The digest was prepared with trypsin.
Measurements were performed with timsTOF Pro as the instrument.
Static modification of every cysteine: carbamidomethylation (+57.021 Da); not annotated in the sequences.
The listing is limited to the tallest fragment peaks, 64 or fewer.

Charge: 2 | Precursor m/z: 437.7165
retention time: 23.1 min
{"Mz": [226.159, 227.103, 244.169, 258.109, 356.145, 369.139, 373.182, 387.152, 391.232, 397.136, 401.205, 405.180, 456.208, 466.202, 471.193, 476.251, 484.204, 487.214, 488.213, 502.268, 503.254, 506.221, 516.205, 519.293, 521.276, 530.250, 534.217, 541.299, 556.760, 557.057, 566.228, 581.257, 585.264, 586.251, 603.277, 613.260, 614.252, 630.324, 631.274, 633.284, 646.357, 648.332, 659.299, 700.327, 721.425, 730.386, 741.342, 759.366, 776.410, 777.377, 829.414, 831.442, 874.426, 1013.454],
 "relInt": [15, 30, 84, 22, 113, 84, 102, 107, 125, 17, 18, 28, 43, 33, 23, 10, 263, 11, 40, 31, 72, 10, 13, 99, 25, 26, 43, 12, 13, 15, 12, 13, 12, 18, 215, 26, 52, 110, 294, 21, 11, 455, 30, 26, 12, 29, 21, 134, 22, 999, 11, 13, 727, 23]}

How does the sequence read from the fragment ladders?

A precursor at m/z 437.7165 with charge 2+ means a neutral mass of 873.418 Da.

Reading the y ions from the C-terminus, with water plus a proton (19.018) as the start:
y2 244.169: +225.151 = perhaps K + P (order unknown)
y3 391.232: +147.063 = F
y4 519.293: +128.061 = Q
y5 648.332: +129.039 = E
y6 777.377: +129.045 = E
Remaining mass between the last y ion and MH+: 97.05 = P

b ladder, starting at 1.007 for a proton, read from the N-terminus:
b2 227.103: +226.096 = perhaps E + P (order unknown)
b3 356.145: +129.042 = E
b4 484.204: +128.059 = Q
b5 631.274: +147.070 = F
Going from the last b ion to the whole peptide (MH+ minus water): 225.14 = perhaps K + P (order unknown)

The steps fix PEEQF(225.151 Da), where a mass stands for residues that they leave open.

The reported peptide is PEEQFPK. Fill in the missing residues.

225.151: PK, 225.148 by calculation
Whole peptide: calculated 873.423 Da, measured 873.418.

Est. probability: 0.99
Peak annotations: 777.38 y6; 874.43 parent; 648.33 y5; 631.27 b5; 484.20 b4; 603.28 a5; 759.37 y6-H2O; 391.23 y3; 356.15 b3; 630.32 y5-H2O; 387.15 EEQ internal; 519.29 y4; 244.17 y2; 369.14 EEQ-H2O internal; 614.25 b5-NH3; 534.22 EEQF internal; 456.21 a4; 502.27 y4-NH3; 227.10 b2; 405.18 EQF internal; 613.26 b5-H2O; 258.11 EQ internal